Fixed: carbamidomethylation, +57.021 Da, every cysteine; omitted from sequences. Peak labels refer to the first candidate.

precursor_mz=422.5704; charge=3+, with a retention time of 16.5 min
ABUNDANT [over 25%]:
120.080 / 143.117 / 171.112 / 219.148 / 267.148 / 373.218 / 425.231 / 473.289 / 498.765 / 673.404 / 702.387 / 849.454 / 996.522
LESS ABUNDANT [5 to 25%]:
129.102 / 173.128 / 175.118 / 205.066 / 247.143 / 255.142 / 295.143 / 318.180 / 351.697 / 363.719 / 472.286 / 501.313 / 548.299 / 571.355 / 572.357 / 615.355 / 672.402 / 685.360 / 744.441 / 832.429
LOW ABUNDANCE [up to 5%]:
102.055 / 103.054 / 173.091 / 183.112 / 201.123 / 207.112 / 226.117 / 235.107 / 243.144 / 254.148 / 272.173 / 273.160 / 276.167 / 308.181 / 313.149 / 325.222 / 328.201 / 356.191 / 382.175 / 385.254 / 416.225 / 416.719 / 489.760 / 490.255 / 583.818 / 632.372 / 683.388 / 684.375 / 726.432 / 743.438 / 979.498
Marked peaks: y1 (175.118) | y2 (276.167) | y3 (373.218) | y4 (501.313) | y5 (615.355) | y5^2 (308.181) | y6 (702.387) | y6^2 (351.697) | y7 (849.454) | y7^2 (425.231) | y8 (996.522) | y8^2 (498.765) | y9^2 (548.299) | y10^2 (583.818) | b2 (171.112) | y3-17 (356.191) | y6-18 (684.375) | y6-17 (685.360) | y7-17 (832.429) | y7-18^2 (416.225) | y7-17^2 (416.719) | y8-17 (979.498) | y8-18^2 (489.760) | y8-17^2 (490.255) | a2 (143.117) | int(FS-28) (207.112) | int(VF-28) (219.148) | int(FS) (235.107) | int(NK) (243.144) | int(VF) (247.143) | int(FF-28) (267.148) | int(FF) (295.143) | int(AVF) (318.180) | int(FFS) (382.175) | Imm-F (120.080)
Rank 1: VAVFFSNKPTR
Match probability: 0.99
Also possible: none
Molecular formula: C59H92N16O15; Calculated monoisotopic mass: 1264.6928 Da; Error: -2.7 ppm; Matched intensity: 75%; Bonds covered: 10 of 10; Protein: Collagen alpha-3(VI) chain (Col6a3, E9PWQ3); Protein positions: 2508-2518; Organism: Mus musculus; Observed mass: 1264.689 Da; Stretches of unproven order: none
Apparently also in the isolation window: VATVSLPR, charge 2, m/z 421.76; its peaks: y2 (272.173) | y3 (385.254) | y4 (472.286) | y5 (571.355) | y6 (672.402) | y7 (743.438)

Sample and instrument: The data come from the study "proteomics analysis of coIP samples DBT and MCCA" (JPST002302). Sample source (organism): Mus musculus. Conditions of this sample: treatment: anti-DBT antibody pull-down. Proteins were proteolysed with trypsin. Fragment spectra were generated by HCD and measured on Q Exactive.